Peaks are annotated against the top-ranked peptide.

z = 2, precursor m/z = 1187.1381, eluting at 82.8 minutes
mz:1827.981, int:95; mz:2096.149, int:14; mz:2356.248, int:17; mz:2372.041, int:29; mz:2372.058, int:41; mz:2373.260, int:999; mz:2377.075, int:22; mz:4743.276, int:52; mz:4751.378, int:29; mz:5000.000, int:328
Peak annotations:
| m/z | ion |
|---|---|
| 1827.98 | y17 |
| 2096.15 | b20 |
| 2373.26 | precursor |
Likeliest peptide: GFLIDPQGPTTFGRPVGLLEMK
Confidence in the match: toss-up, 60%
Also possible: something else (toss-up, 40%)

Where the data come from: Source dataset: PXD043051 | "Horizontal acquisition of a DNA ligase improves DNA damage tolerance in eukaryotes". Species of origin: Adineta vaga. Cleaved with trypsin. The instrument used was timsTOF Pro.